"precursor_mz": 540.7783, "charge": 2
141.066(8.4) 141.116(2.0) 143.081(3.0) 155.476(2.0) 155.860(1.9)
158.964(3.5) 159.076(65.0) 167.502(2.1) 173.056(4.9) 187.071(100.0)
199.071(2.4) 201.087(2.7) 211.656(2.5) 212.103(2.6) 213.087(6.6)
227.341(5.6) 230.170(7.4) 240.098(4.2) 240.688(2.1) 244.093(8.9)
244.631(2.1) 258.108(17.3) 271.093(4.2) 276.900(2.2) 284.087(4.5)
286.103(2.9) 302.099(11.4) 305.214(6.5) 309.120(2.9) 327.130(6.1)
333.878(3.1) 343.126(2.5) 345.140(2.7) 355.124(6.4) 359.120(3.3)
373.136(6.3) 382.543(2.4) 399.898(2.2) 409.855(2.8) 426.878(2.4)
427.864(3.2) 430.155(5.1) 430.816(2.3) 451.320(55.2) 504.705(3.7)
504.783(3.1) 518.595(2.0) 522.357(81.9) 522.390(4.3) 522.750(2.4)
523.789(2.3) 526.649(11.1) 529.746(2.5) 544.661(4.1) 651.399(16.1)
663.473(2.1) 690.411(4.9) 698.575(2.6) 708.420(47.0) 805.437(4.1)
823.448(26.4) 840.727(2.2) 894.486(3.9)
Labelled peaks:
451.320  y1
522.357  y2
651.399  y3
708.420  y4
823.448  y5
894.486  y6
187.071  b2
258.108  b3
373.136  b4
430.155  b5
690.411  y4-H2O
805.437  y5-H2O
240.098  b3-H2O
355.124  b4-H2O
159.076  a2
345.140  a4
143.081  int. AA
173.056  int. DG
201.087  int. EA
244.093  int. ADG
284.087  int. DGE-H2O
302.099  int. DGE
305.214  whole tag
Best hit: DAADGEAK(+304.21), secure
Mods: a TMTpro tag on K8
Molecular formula: C38[13C]7H74N10[15N]2O18
Error: +0.1 ppm
Explained intensity: 78%
Bond coverage: 6 of 7
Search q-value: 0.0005
Protein's organism: Rattus norvegicus
Observed mass: 1079.542 Da
Order not shown by the fragments: D1-A2

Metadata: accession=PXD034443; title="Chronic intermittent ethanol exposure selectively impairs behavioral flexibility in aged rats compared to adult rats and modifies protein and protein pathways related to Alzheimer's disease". The sample derives from Rattus norvegicus. Conditions of this sample: material: hippocampus; time: young adult (8 weeks old at start); tmt mix: ethanol gavage and water gavage rats; fraction: 20. Digestion of the proteins employed trypsin. Spectra from Q Exactive HF.